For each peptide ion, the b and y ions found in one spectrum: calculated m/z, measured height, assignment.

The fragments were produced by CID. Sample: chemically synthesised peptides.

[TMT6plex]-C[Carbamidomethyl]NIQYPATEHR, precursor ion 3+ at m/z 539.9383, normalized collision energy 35
  175.12:30 y1
  271.64:20 y4++
  307.16:10 y5++
  312.18:70 y2
  355.68:420 y6++
  390.20:20 b1
  437.21:160 y7++
  441.22:50 y3
  501.24:30 y8++
  504.24:240 b2
  542.27:10 y4
  557.79:10 y9++
  613.31:120 y5
  614.81:40 y10++
  617.33:160 b3
  710.36:1000 y6
  722.35:50 b10++
  745.39:600 b4
  873.42:170 y7
  908.45:280 b5
  1001.48:20 y8

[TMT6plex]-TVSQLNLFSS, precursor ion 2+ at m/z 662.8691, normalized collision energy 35
  340.15:70 y3
  430.29:90 b2
  453.23:20 y4
  517.32:20 b3
  567.28:1000 y5
  645.38:850 b4
  680.36:20 y6
  758.46:80 b5
  808.42:20 y7
  872.50:150 b6
  895.45:30 y8
  985.59:310 b7
  1132.66:60 b8

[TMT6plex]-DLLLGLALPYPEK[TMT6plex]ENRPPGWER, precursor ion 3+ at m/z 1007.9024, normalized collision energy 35
  345.20:169 b1
  458.28:282 b2
  506.26:56 y8++
  547.26:28 y4
  570.78:42 y9++
  571.37:380 b3
  644.32:28 y5
  684.45:282 b4
  741.47:634 b5
  749.41:253 y10++
  813.93:56 y11++
  854.55:338 b6
  862.46:113 y12++
  897.47:42 y7
  925.59:479 b7
  941.58:99 b13++
  943.99:563 y13++
  992.52:465 y14++
  1011.51:28 y8
  1038.68:338 b8
  1049.06:380 y15++
  1063.12:42 b15++
  1084.58:268 y16++
  1135.73:14 b9
  1141.17:605 b16++
  1169.63:1000 y18++
  1189.70:28 b17++
  1226.17:704 y19++
  1238.22:14 b18++
  1266.73:85 b19++
  1282.71:437 y20++
  1298.79:42 b10
  1339.26:578 y21++
  1359.77:14 b20++
  1395.84:56 b11
  1424.29:620 b21++
  1497.81:14 y10
  1524.89:28 b12
  1626.85:14 y11
  1723.91:14 y12
  1984.02:14 y14

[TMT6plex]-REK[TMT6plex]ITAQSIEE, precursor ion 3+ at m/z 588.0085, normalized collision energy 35
  277.10:23 y2
  386.27:45 b1
  436.79:45 b3++
  493.33:114 b4++
  515.31:68 b2
  543.86:182 b5++
  579.37:341 b6++
  643.40:364 b7++
  686.92:1000 b8++
  743.46:614 b9++
  807.98:682 b10++

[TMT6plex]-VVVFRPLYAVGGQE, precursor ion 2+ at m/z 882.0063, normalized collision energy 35
  329.24:217 b1
  428.31:200 b2
  489.23:83 y5
  520.84:50 b7++
  527.38:150 b3
  545.29:33 y10++
  560.27:67 y6
  602.38:117 b8++
  618.82:83 y11++
  637.89:400 b9++
  668.36:67 y12++
  674.44:517 b4
  687.43:517 b10++
  715.94:183 b11++
  717.89:100 y13++
  723.33:217 y7
  744.45:333 b12++
  808.48:1000 b13++
  830.54:267 b5
  836.41:150 y8
  927.60:67 b6
  933.47:83 y9
  1040.68:100 b7
  1089.57:117 y10
  1203.75:100 b8
  1236.64:233 y11
  1274.78:117 b9
  1335.71:167 y12
  1373.85:133 b10
  1430.87:50 b11
  1434.77:250 y13
  1487.89:83 b12

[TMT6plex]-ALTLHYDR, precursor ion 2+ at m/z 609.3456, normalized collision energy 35
  175.12:130 y1
  290.15:20 y2
  295.64:10 y4++
  301.21:240 b1
  383.24:290 b5++
  414.29:180 b2
  453.21:80 y3
  464.78:100 b6++
  515.34:270 b3
  522.29:450 b7++
  590.27:170 y4
  628.42:530 b4
  703.35:140 y5
  765.48:280 b5
  804.40:260 y6
  917.48:260 y7
  928.55:80 b6
  1043.57:1000 b7

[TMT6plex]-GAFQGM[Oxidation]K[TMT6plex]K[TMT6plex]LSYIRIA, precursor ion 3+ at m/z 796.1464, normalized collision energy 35
  722.42:30 y6
  775.51:1000 y9++
  1014.60:10 b12++

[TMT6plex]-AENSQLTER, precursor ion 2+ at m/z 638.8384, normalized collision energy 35
  301.21:288 b1
  304.16:45 y2
  405.21:151 y3
  430.25:530 b2
  518.29:106 y4
  544.29:591 b3
  631.32:227 b4
  646.35:76 y5
  733.38:288 y6
  759.38:924 b5
  847.43:773 y7
  872.47:985 b6
  973.52:439 b7
  976.47:530 y8
  1102.56:1000 b8

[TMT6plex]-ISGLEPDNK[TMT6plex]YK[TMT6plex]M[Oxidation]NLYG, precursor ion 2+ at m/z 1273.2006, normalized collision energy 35
  430.29:50 b2
  487.31:130 b3
  600.39:180 b4
  706.91:10 b9++
  729.43:800 b5
  788.44:40 b10++
  802.95:200 y9++
  826.49:40 b6
  860.46:40 y10++
  908.99:190 y11++
  941.51:1000 b7
  967.07:400 b11++
  970.52:60 y6
  973.51:30 y12++
  1030.05:30 y13++
  1040.59:110 b12++
  1055.56:90 b8
  1058.56:50 y14++
  1097.61:260 b13++
  1102.08:180 y15++
  1133.59:80 y7
  1154.15:260 b14++
  1235.68:220 b15++
  1412.81:80 b9
  1490.84:30 y8
  1575.88:70 b10
  1604.89:380 y9
  1816.97:250 y11
  1933.14:10 b11
  1946.01:20 y12

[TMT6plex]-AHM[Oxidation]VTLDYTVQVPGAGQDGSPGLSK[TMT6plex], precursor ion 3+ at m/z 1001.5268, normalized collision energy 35
  376.28:40 y1
  449.75:20 b6++
  463.31:50 y2
  507.27:80 b7++
  587.82:20 y10++
  588.80:60 b8++
  623.34:20 y11++
  633.41:20 y4
  639.32:120 b9++
  651.85:30 y12++
  684.37:30 b4
  688.86:70 b10++
  700.37:340 y13++
  730.47:280 y5
  749.91:180 y14++
  752.89:1000 b11++
  785.42:20 b5
  802.42:620 b12++
  813.94:50 y15++
  817.50:60 y6
  850.95:20 b13++
  863.47:20 y16++
  874.52:120 y7
  879.46:20 b14++
  898.50:40 b6
  913.99:40 y17++
  914.98:110 b15++
  943.49:40 b16++
  989.55:80 y8
  1007.52:10 b17++
  1013.53:70 b7
  1065.03:80 b18++
  1137.06:320 b20++
  1174.63:150 y10
  1176.59:40 b8
  1245.66:10 y11
  1270.64:80 b23++
  1277.64:20 b9
  1283.16:10 y23++
  1302.69:20 y12
  1314.15:50 b24++
  1376.71:90 b10
  1399.74:980 y13
  1498.81:50 y14
  1504.77:80 b11
  1603.84:290 b12
  1626.86:30 y15
  1826.98:20 y17
  1828.95:20 b15

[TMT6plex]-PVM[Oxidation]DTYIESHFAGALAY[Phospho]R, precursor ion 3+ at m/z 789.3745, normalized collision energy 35
  245.10:20 y3++
  301.64:70 y4++
  327.22:20 b1
  365.67:10 y6++
  401.19:40 y7++
  418.15:90 y2
  426.29:80 b2
  474.72:140 y8++
  489.19:260 y3
  543.25:260 y9++
  573.33:90 b3
  586.77:230 y10++
  602.27:340 y4
  651.29:90 y11++
  673.31:250 y5
  688.35:390 b4
  707.83:220 y12++
  709.84:490 b10++
  730.33:710 y6
  783.38:50 b11++
  801.37:1000 y7
  818.90:560 b12++
  839.88:260 y14++
  847.41:270 b13++
  882.93:190 b14++
  897.40:100 y15++
  939.47:140 b15++
  948.43:840 y8
  952.46:320 b6
  970.92:70 y16++
  974.99:110 b16++
  1020.45:60 y17++
  1065.55:180 b7
  1085.49:130 y9
  1096.50:210 b17++
  1172.52:100 y10
  1194.59:350 b8
  1281.62:240 b9
  1301.57:30 y11
  1414.65:30 y12

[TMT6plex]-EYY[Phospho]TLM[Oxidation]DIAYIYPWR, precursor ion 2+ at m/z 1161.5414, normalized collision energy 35
  359.21:60 b1
  361.20:10 y2
  458.25:390 y3
  484.75:20 y7++
  522.28:100 b2
  541.30:40 y8++
  598.81:100 y9++
  621.31:630 y4
  672.33:30 y10++
  728.87:40 y11++
  734.40:240 y5
  765.31:140 b3
  779.39:30 y12++
  866.35:150 b4
  897.46:440 y6
  900.91:80 y13++
  968.50:390 y7
  979.44:240 b5
  982.44:70 y14++
  1081.58:1000 y8
  1126.47:260 b6
  1196.61:120 y9
  1241.50:420 b7
  1343.65:110 y10
  1354.58:140 b8
  1425.62:260 b9
  1456.73:40 y11
  1557.78:50 y12
  1588.68:140 b10
  1701.77:280 b11
  1800.81:90 y13
  1864.83:130 b12
  1963.87:50 y14